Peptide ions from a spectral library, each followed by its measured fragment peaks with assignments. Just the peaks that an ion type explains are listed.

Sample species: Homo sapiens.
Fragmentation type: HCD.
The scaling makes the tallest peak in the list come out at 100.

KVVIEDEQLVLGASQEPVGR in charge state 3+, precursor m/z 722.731
mz 129.07 intens 6 [int GA]
mz 171.11 intens 6 [int LG]
mz 175.12 intens 18 [y1]
mz 185.16 intens 11 [int VI-CO]
mz 197.13 intens 6 [int PV]
mz 213.16 intens 13 [int VI]
mz 216.10 intens 14 [int SQ]
mz 232.14 intens 6 [y2]
mz 258.11 intens 8 [int EQ]
mz 327.24 intens 12 [b3]
mz 329.18 intens 19 [int LGAS]
mz 341.22 intens 6 [int QLV]
mz 355.13 intens 6 [int DEQ-H2O]
mz 373.14 intens 6 [int DEQ]
mz 411.23 intens 14 [y4-NH3]
mz 428.26 intens 56 [y4]
mz 440.32 intens 9 [b4]
mz 471.25 intens 6 [b8²⁺]
mz 557.30 intens 22 [y5]
mz 569.37 intens 6 [b5]
mz 684.39 intens 10 [b6]
mz 685.36 intens 13 [y6]
mz 772.39 intens 32 [y7]
mz 813.44 intens 13 [b7]
mz 843.43 intens 20 [y8]
mz 882.45 intens 6 [y9-H2O]
mz 900.45 intens 100 [y9]
mz 941.49 intens 64 [b8]
mz 1013.54 intens 65 [y10]
mz 1054.58 intens 55 [b9]
mz 1112.60 intens 12 [y11]
mz 1153.64 intens 23 [b10]
ID confidence: confident, 99%

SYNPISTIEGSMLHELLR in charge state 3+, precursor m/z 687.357
mz 136.08 intens 12 [imm(Y)]
mz 175.12 intens 10 [y1]
mz 183.15 intens 24 [int PI-CO]
mz 211.14 intens 11 [int PI]
mz 212.10 intens 4 [int NP]
mz 223.11 intens 100 [a2]
mz 243.13 intens 3 [int IE]
mz 251.10 intens 29 [b2]
mz 278.11 intens 6 [int YN]
mz 280.17 intens 4 [int PIS-H2O]
mz 288.20 intens 4 [y2]
mz 298.18 intens 8 [int PIS]
mz 325.19 intens 11 [int NPI]
mz 334.20 intens 4 [y5²⁺]
mz 365.15 intens 8 [b3]
mz 399.22 intens 5 [int PIST]
mz 401.29 intens 6 [y3]
mz 512.31 intens 3 [int PISTI]
mz 528.29 intens 10 [y9²⁺]
mz 530.33 intens 12 [y4]
mz 565.98 intens 12 [y15³⁺]
mz 583.81 intens 5 [y10-H2O²⁺]
mz 592.81 intens 14 [y10²⁺]
mz 649.36 intens 12 [y11²⁺]
mz 667.39 intens 20 [y5]
mz 699.88 intens 7 [y12²⁺]
mz 700.38 intens 9 [y12²⁺ 13C]
mz 734.38 intens 4 [y13-H2O²⁺]
mz 743.39 intens 38 [y13²⁺]
mz 780.47 intens 10 [y6]
mz 799.93 intens 7 [y14²⁺]
mz 800.44 intens 11 [y14²⁺ 13C]
mz 839.46 intens 3 [y15-H2O²⁺]
mz 839.96 intens 4 [y15-H2O²⁺ 13C]
mz 848.46 intens 37 [y15²⁺]
mz 905.48 intens 8 [y16²⁺]
mz 911.51 intens 8 [y7]
mz 998.55 intens 7 [y8]
mz 1055.57 intens 35 [y9]
mz 1166.59 intens 4 [y10-H2O]
mz 1184.61 intens 40 [y10]
mz 1297.70 intens 10 [y11]
mz 1398.74 intens 8 [y12]
mz 1485.77 intens 18 [y13]
ID confidence: confident, 99%